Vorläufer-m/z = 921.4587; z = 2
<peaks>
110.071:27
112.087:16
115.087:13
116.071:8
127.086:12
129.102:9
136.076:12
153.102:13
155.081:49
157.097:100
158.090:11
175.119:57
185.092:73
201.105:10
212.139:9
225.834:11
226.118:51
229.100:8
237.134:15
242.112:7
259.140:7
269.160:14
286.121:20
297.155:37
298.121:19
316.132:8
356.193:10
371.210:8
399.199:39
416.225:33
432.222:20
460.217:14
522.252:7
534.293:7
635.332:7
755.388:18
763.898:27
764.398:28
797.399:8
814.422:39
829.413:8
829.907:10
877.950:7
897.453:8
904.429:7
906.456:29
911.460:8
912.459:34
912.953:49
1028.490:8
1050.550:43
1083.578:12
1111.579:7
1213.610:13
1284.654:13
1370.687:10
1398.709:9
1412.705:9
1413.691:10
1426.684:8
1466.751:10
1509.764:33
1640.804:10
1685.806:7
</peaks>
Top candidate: SPMPGAAYPRPGMLPGSR
ID confidence: 90%
Modified residues: none
Chemical formula: C80H128N24O22S2
Intensity explained: 76%
Protein: SWI/SNF-related matrix-associated actin-dependent regulator of chromatin subfamily D member 1 (SMARCD1, Q96GM5)
Protein positions: 51-68
Species: Homo sapiens
Precursor neutral mass: 1840.903 Da
Order taken from the database: P4-Y8, P9-R10, P11-L14, P15-S17
Fragment ions: R-NH3 immonium 112.087, internal-PG-CO 127.086, Y immonium 136.076, internal-PG 155.081, a2 157.097, y1-NH3 158.090, y1 175.119, b2 185.092, internal-PM-CO 201.105, internal-PGA 226.118, internal-PM 229.100, internal-PGS 242.112, internal-MPG 286.121, internal-PGAA 297.155, b3-H2O 298.121, b3 316.132, y4-NH3 399.199, y4 416.225, internal-PGAAY 460.217, y10(2+) 534.293, y15-NH3(2+) 755.388, y15(2+) 763.898, y15(2+) 13C 764.398, y8-NH3 797.399, y8 814.422, y16(2+) 829.413, y16(2+) 13C 829.907, y17(2+) 877.950, precursor-H2O(2+) 912.459, precursor-NH3(2+) 912.953, b10 1028.490, y10-NH3 1050.550, y11-NH3 1213.610, y12-NH3 1284.654, y14-NH3 1412.705, b14 1426.684, y15-NH3 1509.764, y16-NH3 1640.804

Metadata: Organism of origin: Homo sapiens. Structural study of the recombinant 13-subunit human PBAF chromatin remodeling complex bound to an in vitro acetylated nucleosome in the ADP-BeF3 state. Cross-linking mass spectrometry of the PBAF-nucleosome complex supported cryo-EM model building; the three runs are repeat injections of one cross-linked sample. Conditions of this sample: strain: Expi293F; material: purified recombinant PBAF complex bound to acetylated nucleosome; treatment: DSS cross-linking with ADP-BeF3. The protease used was trypsin. Setup: Q Exactive, HCD.